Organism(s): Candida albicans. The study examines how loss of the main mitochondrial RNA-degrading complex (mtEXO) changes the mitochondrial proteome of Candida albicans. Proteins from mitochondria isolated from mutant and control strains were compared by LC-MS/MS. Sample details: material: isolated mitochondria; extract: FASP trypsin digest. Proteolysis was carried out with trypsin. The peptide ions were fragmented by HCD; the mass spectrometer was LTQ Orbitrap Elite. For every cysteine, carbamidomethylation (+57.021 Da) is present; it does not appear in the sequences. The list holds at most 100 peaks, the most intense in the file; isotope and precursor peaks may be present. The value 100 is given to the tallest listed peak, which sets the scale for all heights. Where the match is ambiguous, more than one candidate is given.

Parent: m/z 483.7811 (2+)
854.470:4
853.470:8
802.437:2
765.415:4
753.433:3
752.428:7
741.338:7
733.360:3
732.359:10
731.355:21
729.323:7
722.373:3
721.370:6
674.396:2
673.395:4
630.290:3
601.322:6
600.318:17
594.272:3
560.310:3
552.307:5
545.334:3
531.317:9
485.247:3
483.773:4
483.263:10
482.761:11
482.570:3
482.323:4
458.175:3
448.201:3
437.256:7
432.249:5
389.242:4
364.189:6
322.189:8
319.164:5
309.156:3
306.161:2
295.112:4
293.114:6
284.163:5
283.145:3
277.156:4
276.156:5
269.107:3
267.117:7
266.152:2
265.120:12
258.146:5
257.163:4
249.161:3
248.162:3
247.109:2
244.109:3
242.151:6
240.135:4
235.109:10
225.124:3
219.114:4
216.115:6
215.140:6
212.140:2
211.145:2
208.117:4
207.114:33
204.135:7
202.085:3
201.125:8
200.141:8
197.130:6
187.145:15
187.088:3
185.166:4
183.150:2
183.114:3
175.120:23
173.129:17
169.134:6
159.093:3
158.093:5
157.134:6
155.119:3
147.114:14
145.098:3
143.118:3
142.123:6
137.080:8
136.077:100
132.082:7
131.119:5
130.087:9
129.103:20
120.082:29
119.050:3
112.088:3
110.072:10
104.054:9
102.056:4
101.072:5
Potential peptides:
1) ITSIYLEK (0.99)
Modifications: none | Calculated monoisotopic mass: 965.5433 Da | Precursor error: +4.4 ppm | Share of listed intensity explained: 34% | Organism: Candida albicans | Order not fixed by the main ion series: S3-I4
What each peak is: 147.114 = y1 +K | 276.156 = y2 +E | 389.242 = y3 +L | 552.307 = y4 +Y | 752.428 = y6 +SI | 853.470 = y7 +T | 215.140 = b2 +IT | 129.103 = y1-H2O | 130.087 = y1-NH3 | 258.146 = y2-H2O | 197.130 = b2-H2O | 284.163 = b3-H2O | 560.310 = b5-H2O | 673.395 = b6-H2O | 802.437 = b7-H2O | 187.145 = a2 | 364.189 = internal SIY | 102.056 = imm E | 136.077 = imm Y | 137.080 = imm Y 13C | 674.396 = b6-H2O 13C | 753.433 = y6 13C | 854.470 = y7 13C